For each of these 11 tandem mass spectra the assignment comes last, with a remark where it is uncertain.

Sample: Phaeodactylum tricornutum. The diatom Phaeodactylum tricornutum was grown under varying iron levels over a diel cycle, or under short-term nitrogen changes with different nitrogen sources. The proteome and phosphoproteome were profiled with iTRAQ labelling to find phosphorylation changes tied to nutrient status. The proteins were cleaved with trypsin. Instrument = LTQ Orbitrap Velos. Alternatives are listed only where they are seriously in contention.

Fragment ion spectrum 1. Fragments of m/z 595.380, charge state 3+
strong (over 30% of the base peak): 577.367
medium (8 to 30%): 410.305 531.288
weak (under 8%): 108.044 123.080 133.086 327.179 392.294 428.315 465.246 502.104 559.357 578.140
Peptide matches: unknown
Observed mass: 1783.118 Da

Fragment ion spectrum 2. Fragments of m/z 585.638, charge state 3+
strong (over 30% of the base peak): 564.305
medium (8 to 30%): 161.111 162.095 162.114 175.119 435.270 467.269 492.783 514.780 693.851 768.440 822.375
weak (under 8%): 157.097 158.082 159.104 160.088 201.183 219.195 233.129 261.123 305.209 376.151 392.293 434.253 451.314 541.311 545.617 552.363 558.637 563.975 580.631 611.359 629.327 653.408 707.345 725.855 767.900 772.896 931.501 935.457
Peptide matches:
1) (itraq8)-ESADDLQTIM(ox)RR - moderate, 75%
Observed mass: 1753.892 Da
Peak labels: {"175.12": "y1", "305.21": "tag ion", "434.25": "b1", "435.27": "y7-CH4SO^2", "467.27": "y7^2", "564.31": "p-CH4SO^3", "707.35": "b4", "822.38": "b5", "935.46": "b6"}

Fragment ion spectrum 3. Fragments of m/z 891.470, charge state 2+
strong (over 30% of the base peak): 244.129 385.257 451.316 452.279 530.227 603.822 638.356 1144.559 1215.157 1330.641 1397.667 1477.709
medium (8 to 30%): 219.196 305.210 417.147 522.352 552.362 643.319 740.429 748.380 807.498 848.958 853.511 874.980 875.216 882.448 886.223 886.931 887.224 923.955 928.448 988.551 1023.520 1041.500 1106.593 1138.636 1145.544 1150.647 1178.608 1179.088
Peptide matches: unknown
Observed mass: 1780.925 Da

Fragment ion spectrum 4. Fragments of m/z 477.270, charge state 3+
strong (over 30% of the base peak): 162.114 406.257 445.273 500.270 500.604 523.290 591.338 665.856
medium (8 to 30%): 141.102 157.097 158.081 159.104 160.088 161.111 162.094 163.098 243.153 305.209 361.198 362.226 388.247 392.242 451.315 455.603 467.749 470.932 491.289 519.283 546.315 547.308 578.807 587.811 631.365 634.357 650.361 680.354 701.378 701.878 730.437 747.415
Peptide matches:
1) (itraq8)-SPPPPPSPPPR - weak, 50%
Observed mass: 1428.788 Da
Peak labels: {"392.24": "b1", "650.36": "y6", "747.42": "y7"}

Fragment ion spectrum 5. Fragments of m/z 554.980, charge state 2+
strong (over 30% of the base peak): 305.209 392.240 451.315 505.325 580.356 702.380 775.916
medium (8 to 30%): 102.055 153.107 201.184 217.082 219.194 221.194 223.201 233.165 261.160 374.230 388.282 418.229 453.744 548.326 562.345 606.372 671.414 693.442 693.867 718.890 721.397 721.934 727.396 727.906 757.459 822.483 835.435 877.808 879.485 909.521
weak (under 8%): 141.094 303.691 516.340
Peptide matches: not identified
Observed mass: 1107.945 Da

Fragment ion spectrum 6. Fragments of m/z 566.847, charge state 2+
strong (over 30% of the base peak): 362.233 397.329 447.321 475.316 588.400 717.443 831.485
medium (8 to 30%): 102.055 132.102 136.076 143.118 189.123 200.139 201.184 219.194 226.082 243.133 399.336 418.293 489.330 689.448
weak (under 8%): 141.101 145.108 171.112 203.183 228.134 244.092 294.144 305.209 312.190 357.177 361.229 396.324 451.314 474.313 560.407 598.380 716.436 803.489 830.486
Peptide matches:
1) (itraq8)-GILENLGL - strong, 90%
Intensity explained: 73%
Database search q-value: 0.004
Protein match: Protein fucoxanthin chlorophyll a/c protein (Lhcx2, B7FR60)
Position in protein: 196-203
Observed mass: 1131.679 Da
Peak labels: {"102.06": "immonium E", "132.10": "y1", "171.11": "y2-H2O", "189.12": "y2", "200.14": "int NL-CO", "226.08": "int EN-H2O", "228.13": "int NL", "243.13": "int LE", "244.09": "int EN", "305.21": "tag ion", "357.18": "int LEN", "362.23": "b1", "447.32": "a2", "475.32": "b2", "560.41": "a3", "588.40": "b3", "689.45": "a4", "717.44": "b4", "803.49": "a5", "831.49": "b5"}

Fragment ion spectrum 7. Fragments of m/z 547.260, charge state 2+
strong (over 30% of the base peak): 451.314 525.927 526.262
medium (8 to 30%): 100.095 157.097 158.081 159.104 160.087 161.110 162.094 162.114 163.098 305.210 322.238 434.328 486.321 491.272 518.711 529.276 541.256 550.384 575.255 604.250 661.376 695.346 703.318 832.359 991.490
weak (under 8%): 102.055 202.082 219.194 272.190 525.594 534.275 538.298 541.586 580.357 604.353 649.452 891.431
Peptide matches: not identified
Observed mass: 1092.505 Da

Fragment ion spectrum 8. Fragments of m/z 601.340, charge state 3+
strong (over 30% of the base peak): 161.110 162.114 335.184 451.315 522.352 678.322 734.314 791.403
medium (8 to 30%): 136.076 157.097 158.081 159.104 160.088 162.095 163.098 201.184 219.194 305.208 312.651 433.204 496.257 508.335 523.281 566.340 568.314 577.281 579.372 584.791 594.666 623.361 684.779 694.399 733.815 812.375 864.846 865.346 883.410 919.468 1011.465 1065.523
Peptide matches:
1) (itraq8)-YIAQAEQDGAK(itraq8) - weak, 45%
Observed mass: 1800.998 Da
Peak labels: {"136.08": "immonium Y", "451.32": "y1", "522.35": "y2", "579.37": "y3", "694.40": "y4"}

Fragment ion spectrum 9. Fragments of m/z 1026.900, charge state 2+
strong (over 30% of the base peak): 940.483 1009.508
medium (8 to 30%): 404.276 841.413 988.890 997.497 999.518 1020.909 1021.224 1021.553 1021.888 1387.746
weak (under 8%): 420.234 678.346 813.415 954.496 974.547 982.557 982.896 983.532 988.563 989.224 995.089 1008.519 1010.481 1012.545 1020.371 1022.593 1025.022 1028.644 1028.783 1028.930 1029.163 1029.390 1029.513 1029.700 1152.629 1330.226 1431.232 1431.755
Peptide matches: no confident match
Observed mass: 2051.785 Da

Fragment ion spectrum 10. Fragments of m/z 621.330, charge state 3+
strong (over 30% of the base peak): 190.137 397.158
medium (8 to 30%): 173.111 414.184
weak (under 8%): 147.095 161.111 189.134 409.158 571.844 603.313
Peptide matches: unknown
Observed mass: 1860.968 Da

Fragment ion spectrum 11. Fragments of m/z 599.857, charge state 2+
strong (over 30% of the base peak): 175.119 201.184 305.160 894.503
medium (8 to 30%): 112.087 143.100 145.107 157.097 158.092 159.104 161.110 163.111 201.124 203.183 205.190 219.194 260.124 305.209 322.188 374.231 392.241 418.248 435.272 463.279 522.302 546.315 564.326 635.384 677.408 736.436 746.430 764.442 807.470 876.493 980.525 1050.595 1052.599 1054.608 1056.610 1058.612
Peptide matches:
1) (itraq8)-SATISLFR - very strong, 98%
Intensity explained: 47%
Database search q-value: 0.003
Protein match: Uncharacterized protein (PHATRDRAFT_44924, B7FW47)
Position in protein: 653-660
Observed mass: 1197.699 Da
Peak labels: {"112.09": "immonium R-NH3", "158.09": "y1-NH3", "175.12": "y1", "201.12": "int IS", "305.16": "y2-NH3", "305.21": "tag ion", "322.19": "y2", "392.24": "b1", "418.25": "y3-NH3", "435.27": "y3", "463.28": "b2", "522.30": "y4", "546.32": "b3-H2O", "564.33": "b3", "635.38": "y5", "677.41": "b4", "736.44": "y6", "746.43": "b5-H2O", "764.44": "b5", "807.47": "y7"}